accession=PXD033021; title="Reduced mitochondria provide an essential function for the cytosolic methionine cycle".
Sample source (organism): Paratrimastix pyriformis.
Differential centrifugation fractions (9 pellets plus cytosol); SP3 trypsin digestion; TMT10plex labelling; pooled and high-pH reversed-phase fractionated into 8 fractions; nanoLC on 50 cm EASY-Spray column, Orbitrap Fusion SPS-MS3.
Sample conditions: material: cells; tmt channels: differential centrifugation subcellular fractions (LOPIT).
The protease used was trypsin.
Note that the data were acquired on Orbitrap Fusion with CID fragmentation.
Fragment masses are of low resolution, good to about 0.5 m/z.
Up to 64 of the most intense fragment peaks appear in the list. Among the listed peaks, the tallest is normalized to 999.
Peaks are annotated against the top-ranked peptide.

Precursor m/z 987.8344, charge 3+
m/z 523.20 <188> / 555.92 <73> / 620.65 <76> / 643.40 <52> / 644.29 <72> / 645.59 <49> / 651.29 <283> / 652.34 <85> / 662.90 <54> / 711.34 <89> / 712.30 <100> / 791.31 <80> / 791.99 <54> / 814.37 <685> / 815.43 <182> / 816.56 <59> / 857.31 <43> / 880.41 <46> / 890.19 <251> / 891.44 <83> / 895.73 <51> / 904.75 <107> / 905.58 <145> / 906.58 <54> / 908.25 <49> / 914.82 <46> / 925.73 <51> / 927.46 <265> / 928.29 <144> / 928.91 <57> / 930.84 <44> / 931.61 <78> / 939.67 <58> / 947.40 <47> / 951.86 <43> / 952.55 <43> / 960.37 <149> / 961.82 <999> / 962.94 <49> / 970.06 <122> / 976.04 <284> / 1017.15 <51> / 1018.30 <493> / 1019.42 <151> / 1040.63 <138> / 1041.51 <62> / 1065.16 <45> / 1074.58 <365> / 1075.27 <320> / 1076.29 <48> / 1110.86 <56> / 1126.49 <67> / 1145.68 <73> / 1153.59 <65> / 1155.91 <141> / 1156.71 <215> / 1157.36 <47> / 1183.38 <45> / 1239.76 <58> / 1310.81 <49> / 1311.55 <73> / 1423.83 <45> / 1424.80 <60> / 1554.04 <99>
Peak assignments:
ion	m/z
y4	523.20
y5 +Q	651.29
y6 +Y	814.37
y7 +L	927.46
y8 +L	1040.63
y9 +L	1153.59
b4	644.29
b5 +F	791.31
b7 +VG	947.40
b9 +YE	1239.76
b11 +AL	1423.83
b11 2+	712.30
b14 2+ +EQQ	904.75
b15 2+ +L	961.82
b16 2+ +L	1018.30
b17 2+ +L	1074.58
b18 2+ +Y	1155.91
b15-H2O 2+	952.55
y5 iso1	652.34
y6 iso1	815.43
y7 iso1	928.29
y8 iso1	1041.51
Ranking:
  (+229.16)-DADLFVGYEALEQQLLLYQC(+57.02)STR: 99%
Modifications: a TMT 6/10/11-plex tag on the N-terminus and carbamidomethylation on C20
Calculated monoisotopic mass: 2960.4793 Da
Error: +0.7 ppm
Backbone bonds with an ion: 11 of 22
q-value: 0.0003
From protein: Translation initiation factor eIF2B subunit epsilon (PAPYR_7385, A0ABQ8UH58)
Species: Paratrimastix pyriformis
Observed mass: 2960.481 Da
Order taken from the database: D1-L4, V6-G7, Y8-E9, A10-L11, E12-Q14, C20-R23